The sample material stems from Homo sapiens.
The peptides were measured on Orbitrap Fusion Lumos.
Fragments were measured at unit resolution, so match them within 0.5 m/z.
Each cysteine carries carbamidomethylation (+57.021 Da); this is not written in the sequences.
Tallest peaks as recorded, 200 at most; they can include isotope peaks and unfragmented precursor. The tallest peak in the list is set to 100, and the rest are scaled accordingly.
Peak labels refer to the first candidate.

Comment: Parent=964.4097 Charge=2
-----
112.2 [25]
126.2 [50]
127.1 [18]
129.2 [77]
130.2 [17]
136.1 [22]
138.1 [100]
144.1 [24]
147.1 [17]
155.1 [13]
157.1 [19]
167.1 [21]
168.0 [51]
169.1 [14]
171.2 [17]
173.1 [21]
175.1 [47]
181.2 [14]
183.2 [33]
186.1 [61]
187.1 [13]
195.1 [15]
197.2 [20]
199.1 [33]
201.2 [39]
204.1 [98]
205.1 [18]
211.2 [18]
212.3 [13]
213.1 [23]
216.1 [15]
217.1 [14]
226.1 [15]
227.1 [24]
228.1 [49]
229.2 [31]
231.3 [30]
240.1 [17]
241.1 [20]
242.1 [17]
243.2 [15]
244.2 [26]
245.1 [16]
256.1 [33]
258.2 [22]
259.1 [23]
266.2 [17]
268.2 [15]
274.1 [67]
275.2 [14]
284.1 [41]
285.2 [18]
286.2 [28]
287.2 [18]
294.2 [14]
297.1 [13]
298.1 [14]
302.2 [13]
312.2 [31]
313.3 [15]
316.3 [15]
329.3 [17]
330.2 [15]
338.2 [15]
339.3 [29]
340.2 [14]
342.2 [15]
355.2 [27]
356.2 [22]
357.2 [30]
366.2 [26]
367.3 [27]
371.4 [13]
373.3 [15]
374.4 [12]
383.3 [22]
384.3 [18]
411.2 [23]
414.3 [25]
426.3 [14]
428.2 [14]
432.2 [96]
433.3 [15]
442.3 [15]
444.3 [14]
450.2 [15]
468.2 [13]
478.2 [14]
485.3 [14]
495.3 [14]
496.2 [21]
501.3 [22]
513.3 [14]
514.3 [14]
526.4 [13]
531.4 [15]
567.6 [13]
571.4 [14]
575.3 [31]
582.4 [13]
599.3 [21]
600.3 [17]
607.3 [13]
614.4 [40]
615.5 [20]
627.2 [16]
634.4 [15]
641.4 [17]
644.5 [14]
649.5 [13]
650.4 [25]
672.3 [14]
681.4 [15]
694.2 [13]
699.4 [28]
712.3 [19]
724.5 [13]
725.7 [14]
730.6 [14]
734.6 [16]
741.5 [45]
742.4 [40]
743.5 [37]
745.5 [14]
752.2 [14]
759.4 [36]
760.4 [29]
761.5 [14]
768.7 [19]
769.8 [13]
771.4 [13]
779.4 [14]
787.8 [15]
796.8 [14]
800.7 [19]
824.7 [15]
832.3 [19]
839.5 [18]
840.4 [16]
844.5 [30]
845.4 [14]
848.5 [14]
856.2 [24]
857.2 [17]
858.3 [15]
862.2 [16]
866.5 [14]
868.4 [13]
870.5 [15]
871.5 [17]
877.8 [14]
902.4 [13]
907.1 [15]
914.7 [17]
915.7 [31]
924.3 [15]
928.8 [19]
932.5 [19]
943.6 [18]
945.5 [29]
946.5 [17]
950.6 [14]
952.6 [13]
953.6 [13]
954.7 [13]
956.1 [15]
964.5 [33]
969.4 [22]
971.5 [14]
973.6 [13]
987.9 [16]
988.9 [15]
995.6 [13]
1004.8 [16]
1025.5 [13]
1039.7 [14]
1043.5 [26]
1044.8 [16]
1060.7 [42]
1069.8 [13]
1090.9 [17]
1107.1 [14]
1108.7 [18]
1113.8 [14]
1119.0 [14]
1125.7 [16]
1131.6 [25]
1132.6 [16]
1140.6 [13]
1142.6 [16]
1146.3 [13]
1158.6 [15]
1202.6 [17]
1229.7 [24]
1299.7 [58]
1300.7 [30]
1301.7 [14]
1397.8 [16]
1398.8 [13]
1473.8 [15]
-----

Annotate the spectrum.
mz,ion
175.1,y1
432.2,y3
599.3,y4
712.3,y5
1043.5,y8
129.2,b2
228.1,b3
357.2,b4
444.3,b5
531.4,b6
699.4,b8
501.3,y4-H3PO4
614.4,y5-H3PO4
844.5,y7-H3PO4
945.5,y8-H3PO4
1131.6,y10-H3PO4
1202.6,y11-H3PO4
1299.7,y12-H3PO4
426.3,b5-H2O
681.4,b8-H2O
915.7,p-H3PO4^2+
433.3,y3 iso1
615.5,y5-H3PO4 iso1
845.4,y7-H3PO4 iso1
946.5,y8-H3PO4 iso1
1132.6,y10-H3PO4 iso1

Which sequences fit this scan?
AGVESSPAADTTELS(+79.97)PCR
Match probability: 0.99

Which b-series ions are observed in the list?
b2, b3, b4, b5, b6 and b8.

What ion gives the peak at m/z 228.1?
The peak at m/z 228.1 is assigned to b3, which represents the first 3 residues (AGV), charge 1+.

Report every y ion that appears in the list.
y1, y3, y4, y5 and y8.

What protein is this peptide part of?
Ras-specific guanine nucleotide-releasing factor 2 (RASGRF2, O14827), residues 834 to 851.